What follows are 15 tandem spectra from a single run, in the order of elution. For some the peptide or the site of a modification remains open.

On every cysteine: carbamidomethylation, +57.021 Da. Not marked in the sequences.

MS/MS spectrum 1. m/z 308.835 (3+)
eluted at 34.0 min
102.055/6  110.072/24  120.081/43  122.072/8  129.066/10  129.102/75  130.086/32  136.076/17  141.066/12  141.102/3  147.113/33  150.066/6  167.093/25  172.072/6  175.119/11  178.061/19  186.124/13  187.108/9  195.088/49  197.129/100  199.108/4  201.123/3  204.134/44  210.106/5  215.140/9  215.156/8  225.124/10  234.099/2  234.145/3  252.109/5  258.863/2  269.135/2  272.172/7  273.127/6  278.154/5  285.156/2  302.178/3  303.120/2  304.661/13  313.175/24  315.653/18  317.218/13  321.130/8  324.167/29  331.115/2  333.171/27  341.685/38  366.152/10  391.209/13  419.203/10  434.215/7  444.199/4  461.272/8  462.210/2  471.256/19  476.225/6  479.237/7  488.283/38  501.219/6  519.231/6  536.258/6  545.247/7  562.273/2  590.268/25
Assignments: 147.11 = y(1)+ +K | 204.13 = y(2)+ +G | 317.22 = y(3)+ +L | 488.28 = y(5)+ +GN | 313.18 = y(6)++ +H | 341.69 = y(7)++ +G | 129.10 = y(1)-H2O+ | 130.09 = y(1)-NH3+ | 186.12 = y(2)-H2O+ | 187.11 = y(2)-NH3+ | 471.26 = y(5)-NH3+ | 304.66 = y(6)-NH3++ | 333.17 = y(7)-NH3++ | 225.12 = b(2)-H2O+ | 419.20 = b(4)-H2O+ | 210.11 = b(4)-H2O++ | 476.23 = b(5)-H2O+ | 590.27 = b(6)-H2O+ | 102.06 = a(1)+ | 215.14 = a(2)+ | 252.11 = internal GHG | 285.16 = internal GNL | 366.15 = internal GHGN | 110.07 = imm(H)
Interpretation: ELGHGNLGK (very strong)
Modifications: none | Explained intensity: 50% | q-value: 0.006 | Order taken from the database: E1-L2, G5-N6

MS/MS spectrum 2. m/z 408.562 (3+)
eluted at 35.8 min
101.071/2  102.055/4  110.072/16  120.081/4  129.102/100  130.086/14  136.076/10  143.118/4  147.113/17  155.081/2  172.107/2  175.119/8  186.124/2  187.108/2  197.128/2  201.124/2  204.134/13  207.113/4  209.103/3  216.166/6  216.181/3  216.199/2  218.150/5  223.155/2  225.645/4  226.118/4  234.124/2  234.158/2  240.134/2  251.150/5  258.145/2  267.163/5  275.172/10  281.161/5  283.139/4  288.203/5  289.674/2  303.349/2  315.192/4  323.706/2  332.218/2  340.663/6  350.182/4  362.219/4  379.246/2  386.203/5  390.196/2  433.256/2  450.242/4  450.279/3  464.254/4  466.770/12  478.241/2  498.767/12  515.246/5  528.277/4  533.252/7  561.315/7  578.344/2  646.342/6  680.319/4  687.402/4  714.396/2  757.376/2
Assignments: none made
Interpretation: no confident match

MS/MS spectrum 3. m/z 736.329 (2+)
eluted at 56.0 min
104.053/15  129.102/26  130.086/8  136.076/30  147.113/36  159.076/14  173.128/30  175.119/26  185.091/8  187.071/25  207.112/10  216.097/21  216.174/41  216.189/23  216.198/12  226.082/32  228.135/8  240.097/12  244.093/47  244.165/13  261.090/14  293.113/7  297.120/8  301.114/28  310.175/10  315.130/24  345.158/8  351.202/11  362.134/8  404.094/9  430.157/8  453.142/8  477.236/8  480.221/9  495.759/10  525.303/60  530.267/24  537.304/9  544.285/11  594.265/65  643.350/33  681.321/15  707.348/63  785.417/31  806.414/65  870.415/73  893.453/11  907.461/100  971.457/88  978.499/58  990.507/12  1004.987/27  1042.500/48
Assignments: none made
Interpretation: unidentified

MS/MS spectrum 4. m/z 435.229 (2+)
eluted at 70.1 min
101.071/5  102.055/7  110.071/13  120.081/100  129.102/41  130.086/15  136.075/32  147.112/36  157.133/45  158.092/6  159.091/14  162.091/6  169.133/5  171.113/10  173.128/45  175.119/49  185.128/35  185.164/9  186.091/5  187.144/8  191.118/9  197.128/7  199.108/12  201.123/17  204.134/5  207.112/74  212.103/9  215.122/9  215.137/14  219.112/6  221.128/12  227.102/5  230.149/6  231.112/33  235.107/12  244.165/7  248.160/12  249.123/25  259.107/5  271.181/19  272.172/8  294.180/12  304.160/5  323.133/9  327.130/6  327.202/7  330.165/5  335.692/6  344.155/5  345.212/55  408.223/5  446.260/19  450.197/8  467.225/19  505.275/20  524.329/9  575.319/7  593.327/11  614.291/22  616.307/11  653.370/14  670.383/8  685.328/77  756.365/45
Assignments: 175.12 = y(1)+ +R | 304.16 = y(2)+ +E | 467.23 = y(3)+ +Y | 614.29 = y(4)+ +F | 685.33 = y(5)+ +A | 756.37 = y(6)+ +A | 185.13 = b(2)+ +LA | 158.09 = y(1)-NH3+ | 450.20 = y(3)-NH3+ | 157.13 = a(2)+ | 102.06 = imm(E) | 120.08 = imm(F) | 136.08 = imm(Y)
Interpretation: LAAFYER (strong)
Modifications: none | Explained intensity: 38% | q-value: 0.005 | Order taken from the database: none

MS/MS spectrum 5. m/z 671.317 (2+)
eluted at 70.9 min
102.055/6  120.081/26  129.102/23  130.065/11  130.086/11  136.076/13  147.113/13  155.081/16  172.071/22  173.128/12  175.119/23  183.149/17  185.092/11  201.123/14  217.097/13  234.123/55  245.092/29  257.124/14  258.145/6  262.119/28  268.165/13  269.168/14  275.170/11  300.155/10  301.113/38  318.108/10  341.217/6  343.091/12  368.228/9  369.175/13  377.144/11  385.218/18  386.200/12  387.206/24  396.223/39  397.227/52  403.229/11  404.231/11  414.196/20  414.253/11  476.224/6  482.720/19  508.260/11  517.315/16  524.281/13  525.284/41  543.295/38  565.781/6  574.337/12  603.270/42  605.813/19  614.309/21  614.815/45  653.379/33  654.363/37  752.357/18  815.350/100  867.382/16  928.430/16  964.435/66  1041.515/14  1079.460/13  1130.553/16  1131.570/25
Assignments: 175.12 = y(1)+ +R | 603.27 = y(5)+ | 815.35 = y(7)+ +PD | 928.43 = y(8)+ +L | 1041.52 = y(9)+ +L | 172.07 = b(2)+ +NG | 301.11 = b(3)+ +E | 414.20 = b(4)+ +L | 386.20 = a(4)+ | 300.16 = internal GEL | 102.06 = imm(E)
Interpretation: NGELLPDSPEDR (strong)
Modifications: none | Explained intensity: 22% | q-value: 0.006 | Order taken from the database: N1-G2, P6-D7, S8-D11

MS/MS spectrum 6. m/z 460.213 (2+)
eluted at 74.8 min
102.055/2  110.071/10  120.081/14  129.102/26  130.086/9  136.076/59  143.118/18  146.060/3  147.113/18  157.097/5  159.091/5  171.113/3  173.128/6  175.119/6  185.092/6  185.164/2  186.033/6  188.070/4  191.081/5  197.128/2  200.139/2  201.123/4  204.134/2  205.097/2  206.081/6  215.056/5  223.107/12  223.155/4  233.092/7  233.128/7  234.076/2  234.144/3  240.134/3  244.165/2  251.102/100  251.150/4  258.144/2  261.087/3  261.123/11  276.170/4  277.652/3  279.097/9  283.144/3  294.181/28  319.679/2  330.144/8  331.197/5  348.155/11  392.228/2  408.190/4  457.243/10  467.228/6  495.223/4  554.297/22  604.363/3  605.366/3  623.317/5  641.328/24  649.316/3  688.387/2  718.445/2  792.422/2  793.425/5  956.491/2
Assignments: 147.11 = y(1)+ +K | 294.18 = y(2)+ +F | 457.24 = y(3)+ +Y | 554.30 = y(4)+ +P | 277.65 = y(4)++ | 641.33 = y(5)+ +S | 279.10 = b(2)+ +DY | 129.10 = y(1)-H2O+ | 130.09 = y(1)-NH3+ | 276.17 = y(2)-H2O+ | 623.32 = y(5)-H2O+ | 261.09 = b(2)-H2O+ | 251.10 = a(2)+ | 157.10 = internal SP-CO | 185.09 = internal SP | 233.13 = internal PY-CO | 261.12 = internal PY | 330.14 = internal YSP-H2O | 348.16 = internal YSP | 408.19 = internal PYF | 495.22 = internal SPYF | 120.08 = imm(F) | 136.08 = imm(Y)
Interpretation: DYSPYFK (strong)
Modifications: none | Explained intensity: 69% | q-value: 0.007 | Order taken from the database: D1-Y2

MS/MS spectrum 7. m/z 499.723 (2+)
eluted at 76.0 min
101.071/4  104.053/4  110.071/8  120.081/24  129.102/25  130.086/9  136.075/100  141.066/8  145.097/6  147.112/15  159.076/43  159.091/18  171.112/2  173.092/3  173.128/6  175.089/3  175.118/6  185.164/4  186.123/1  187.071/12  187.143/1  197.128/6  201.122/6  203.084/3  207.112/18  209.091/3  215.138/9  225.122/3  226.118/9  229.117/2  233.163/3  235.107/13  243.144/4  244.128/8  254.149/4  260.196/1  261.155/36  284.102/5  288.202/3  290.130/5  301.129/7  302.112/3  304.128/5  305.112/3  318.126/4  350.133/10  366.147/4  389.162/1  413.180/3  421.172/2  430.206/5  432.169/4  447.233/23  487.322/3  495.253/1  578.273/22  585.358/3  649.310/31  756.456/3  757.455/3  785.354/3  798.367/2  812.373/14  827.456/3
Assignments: 147.11 = y(1)+ +K | 261.16 = y(2)+ +N | 447.23 = y(3)+ +W | 578.27 = y(4)+ +M | 649.31 = y(5)+ +A | 812.37 = y(6)+ +Y | 187.07 = b(2)+ +DA | 350.13 = b(3)+ +Y | 421.17 = b(4)+ +A | 129.10 = y(1)-H2O+ | 130.09 = y(1)-NH3+ | 243.14 = y(2)-H2O+ | 244.13 = y(2)-NH3+ | 430.21 = y(3)-NH3+ | 159.08 = a(2)+ | 175.09 = internal AM-CO | 203.08 = internal AM | 207.11 = internal AY-CO | 235.11 = internal AY | 290.13 = internal MW-CO | 301.13 = internal WN | 318.13 = internal MW | 366.15 = internal YAM | 389.16 = internal AMW | 432.17 = internal MWN | 104.05 = imm(M) | 136.08 = imm(Y) | 159.09 = imm(W)
Interpretation: DAYAMWNK (strong)
Modifications: none | Explained intensity: 73% | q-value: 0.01 | Order taken from the database: D1-A2

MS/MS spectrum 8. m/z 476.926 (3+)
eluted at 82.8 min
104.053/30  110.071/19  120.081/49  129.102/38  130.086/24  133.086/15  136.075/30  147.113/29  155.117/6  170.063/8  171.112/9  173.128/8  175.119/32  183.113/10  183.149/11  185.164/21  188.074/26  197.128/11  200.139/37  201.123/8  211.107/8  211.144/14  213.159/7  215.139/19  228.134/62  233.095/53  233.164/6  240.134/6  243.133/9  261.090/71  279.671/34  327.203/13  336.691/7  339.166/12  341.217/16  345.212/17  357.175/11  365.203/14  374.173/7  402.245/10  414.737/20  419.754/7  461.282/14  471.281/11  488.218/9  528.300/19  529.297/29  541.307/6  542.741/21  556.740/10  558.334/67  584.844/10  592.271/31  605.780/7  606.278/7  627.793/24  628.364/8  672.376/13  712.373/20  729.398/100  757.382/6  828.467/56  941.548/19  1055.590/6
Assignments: none made
Interpretation: none found

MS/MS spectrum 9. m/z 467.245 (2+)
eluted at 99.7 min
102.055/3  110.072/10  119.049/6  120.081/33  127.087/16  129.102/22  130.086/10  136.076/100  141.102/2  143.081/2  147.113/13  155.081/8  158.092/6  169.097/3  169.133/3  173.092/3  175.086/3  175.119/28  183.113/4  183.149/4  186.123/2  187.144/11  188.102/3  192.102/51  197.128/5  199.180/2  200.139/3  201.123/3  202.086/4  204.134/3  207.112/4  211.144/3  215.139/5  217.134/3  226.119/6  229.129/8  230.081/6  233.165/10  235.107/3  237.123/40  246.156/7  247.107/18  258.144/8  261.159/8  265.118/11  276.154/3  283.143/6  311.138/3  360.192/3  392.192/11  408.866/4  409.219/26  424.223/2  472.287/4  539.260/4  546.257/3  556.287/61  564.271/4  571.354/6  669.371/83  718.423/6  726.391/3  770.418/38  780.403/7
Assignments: 175.12 = y(1)+ +R | 246.16 = y(2)+ +A | 409.22 = y(3)+ +Y | 556.29 = y(4)+ +F | 669.37 = y(5)+ +L | 770.42 = y(6)+ +T | 265.12 = b(2)+ +YT | 158.09 = y(1)-NH3+ | 229.13 = y(2)-NH3+ | 392.19 = y(3)-NH3+ | 539.26 = y(4)-NH3+ | 247.11 = b(2)-H2O+ | 360.19 = b(3)-H2O+ | 237.12 = a(2)+ | 187.14 = internal TL-CO | 197.13 = internal TL-H2O | 207.11 = internal YA-CO | 215.14 = internal TL | 233.17 = internal LF-CO | 235.11 = internal YA | 261.16 = internal LF | 283.14 = internal FY-CO | 311.14 = internal FY | 424.22 = internal LFY | 120.08 = imm(F) | 136.08 = imm(Y)
Interpretation: YTLFYAR (very strong)
Modifications: none | Explained intensity: 68% | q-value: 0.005 | Order taken from the database: none

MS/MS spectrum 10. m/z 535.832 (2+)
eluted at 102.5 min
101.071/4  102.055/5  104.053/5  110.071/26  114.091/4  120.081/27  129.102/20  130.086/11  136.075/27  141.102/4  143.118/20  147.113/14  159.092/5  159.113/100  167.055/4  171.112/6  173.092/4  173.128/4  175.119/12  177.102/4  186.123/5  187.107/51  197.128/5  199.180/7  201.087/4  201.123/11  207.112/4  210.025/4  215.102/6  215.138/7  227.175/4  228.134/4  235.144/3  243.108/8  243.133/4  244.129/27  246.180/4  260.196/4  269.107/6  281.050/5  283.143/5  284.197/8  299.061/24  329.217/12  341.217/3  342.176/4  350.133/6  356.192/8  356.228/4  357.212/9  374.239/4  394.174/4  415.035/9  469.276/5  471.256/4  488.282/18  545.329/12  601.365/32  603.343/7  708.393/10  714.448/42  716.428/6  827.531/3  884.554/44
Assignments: 147.11 = y(1)+ +K | 488.28 = y(4)+ +LNN | 601.37 = y(5)+ +L | 714.45 = y(6)+ +I | 827.53 = y(7)+ +I | 244.13 = b(2)+ +KD | 357.21 = b(3)+ +I | 129.10 = y(1)-H2O+ | 130.09 = y(1)-NH3+ | 471.26 = y(4)-NH3+ | 329.22 = a(3)+ | 341.22 = internal LLN | 342.18 = internal LNN
Interpretation: KDIILLNNK (moderate)

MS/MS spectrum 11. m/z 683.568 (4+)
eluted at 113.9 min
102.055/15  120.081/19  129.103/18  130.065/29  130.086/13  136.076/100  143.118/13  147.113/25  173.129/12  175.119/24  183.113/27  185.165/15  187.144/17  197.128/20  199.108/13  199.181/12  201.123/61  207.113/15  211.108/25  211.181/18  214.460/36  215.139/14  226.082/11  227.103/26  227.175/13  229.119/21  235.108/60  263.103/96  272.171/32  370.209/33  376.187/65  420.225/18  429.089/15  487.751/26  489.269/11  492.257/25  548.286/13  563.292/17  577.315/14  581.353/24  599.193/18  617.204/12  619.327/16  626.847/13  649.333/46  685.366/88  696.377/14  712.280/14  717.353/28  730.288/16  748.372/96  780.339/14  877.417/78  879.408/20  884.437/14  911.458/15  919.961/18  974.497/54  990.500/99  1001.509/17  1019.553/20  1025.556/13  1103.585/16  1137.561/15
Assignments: none made
Interpretation: unidentified
Several fragments fit a peptide of similar m/z: DFILEGQAGYPR, charge 2, m/z 683.34; its peaks: 175.12 = y(1)+ | 263.10 = b(2)+ | 272.17 = y(2)+ | 376.19 = b(3)+ | 489.27 = b(4)+ | 492.26 = y(4)+ | 563.29 = y(5)+ | 748.37 = y(7)+ | 877.42 = y(8)+ | 990.50 = y(9)+ | 1103.59 = y(10)+

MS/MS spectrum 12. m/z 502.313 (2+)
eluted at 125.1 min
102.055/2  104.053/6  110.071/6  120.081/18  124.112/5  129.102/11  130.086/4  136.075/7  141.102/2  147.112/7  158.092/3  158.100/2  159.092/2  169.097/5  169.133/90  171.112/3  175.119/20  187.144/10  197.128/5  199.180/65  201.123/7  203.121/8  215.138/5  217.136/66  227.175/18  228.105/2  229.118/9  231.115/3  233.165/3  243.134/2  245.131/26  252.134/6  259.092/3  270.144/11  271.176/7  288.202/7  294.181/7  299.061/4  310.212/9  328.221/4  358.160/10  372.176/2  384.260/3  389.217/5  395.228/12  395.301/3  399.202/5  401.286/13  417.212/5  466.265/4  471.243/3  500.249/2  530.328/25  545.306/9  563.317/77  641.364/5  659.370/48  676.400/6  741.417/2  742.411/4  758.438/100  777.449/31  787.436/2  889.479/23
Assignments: 147.11 = y(1)+ +K | 294.18 = y(2)+ +F | 395.23 = y(3)+ +T | 466.27 = y(4)+ +A | 563.32 = y(5)+ +P | 676.40 = y(6)+ +I | 777.45 = y(7)+ +T | 227.18 = b(2)+ +LI | 328.22 = b(3)+ +T | 129.10 = y(1)-H2O+ | 130.09 = y(1)-NH3+ | 545.31 = y(5)-H2O+ | 659.37 = y(6)-NH3+ | 310.21 = b(3)-H2O+ | 199.18 = a(2)+ | 252.13 = internal PAT-H2O | 270.14 = internal PAT | 417.21 = internal PATF | 120.08 = imm(F)
Interpretation: LITIPATFK (moderate) / LLTIPATFK (very weak)

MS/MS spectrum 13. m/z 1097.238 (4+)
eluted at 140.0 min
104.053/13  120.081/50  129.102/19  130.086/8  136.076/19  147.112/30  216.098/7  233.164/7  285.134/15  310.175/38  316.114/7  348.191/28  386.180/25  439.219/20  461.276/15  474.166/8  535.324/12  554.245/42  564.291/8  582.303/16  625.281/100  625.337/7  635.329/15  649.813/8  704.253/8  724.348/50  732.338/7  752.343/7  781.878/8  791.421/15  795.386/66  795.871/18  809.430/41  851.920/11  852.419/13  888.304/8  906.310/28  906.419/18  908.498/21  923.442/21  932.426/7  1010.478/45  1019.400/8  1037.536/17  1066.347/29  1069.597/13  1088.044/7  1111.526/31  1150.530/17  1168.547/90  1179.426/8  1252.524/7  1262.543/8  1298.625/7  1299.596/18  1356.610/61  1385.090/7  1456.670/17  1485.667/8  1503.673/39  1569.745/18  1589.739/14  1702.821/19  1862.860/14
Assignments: none made
Interpretation: unassigned

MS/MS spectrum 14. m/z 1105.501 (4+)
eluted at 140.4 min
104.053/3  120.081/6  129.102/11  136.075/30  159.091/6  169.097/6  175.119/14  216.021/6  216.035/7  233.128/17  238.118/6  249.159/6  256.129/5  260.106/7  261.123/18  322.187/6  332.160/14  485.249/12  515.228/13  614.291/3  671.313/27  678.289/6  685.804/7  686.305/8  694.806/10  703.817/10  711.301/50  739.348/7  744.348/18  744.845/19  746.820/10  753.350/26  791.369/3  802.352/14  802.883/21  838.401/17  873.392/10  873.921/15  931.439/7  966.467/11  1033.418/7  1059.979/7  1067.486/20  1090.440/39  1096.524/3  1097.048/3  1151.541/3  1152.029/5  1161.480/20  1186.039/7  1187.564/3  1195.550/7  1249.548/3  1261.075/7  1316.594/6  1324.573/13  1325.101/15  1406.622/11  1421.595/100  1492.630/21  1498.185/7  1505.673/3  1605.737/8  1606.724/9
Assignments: none made
Interpretation: no peptide assigned

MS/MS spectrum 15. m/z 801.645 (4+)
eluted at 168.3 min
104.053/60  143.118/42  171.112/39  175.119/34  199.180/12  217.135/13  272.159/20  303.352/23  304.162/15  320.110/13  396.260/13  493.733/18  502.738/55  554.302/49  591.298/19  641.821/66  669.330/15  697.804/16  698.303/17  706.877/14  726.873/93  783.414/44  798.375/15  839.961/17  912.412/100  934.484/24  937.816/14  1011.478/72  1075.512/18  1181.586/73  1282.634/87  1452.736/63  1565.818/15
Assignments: none made
Interpretation: unassigned

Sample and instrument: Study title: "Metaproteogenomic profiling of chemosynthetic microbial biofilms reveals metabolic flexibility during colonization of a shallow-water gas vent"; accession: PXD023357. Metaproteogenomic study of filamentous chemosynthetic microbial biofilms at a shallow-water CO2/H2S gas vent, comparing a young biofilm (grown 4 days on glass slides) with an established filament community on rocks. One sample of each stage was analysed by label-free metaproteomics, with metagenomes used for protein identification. Proteins extracted in Laemmli buffer with DTT, sonication, 95 °C, then urea; SDS-PAGE in-gel tryptic digest; label-free nanoLC-MS/MS on C18 with Q Exactive HF, data-dependent top-20 HCD; X!Tandem search against metagenomes. Recorded for this sample: organism: microbial mat metagenome (Epsilon- and Gammaproteobacteria); material: filamentous microbial biofilm; setting: shallow-water marine gas vent, about 3 m depth; extract: total protein, Laemmli buffer and urea, in-gel trypsin digest; method: label-free nanoLC-MS/MS, C18, Q Exactive HF, data-dependent acquisition. Cleavage enzyme: trypsin.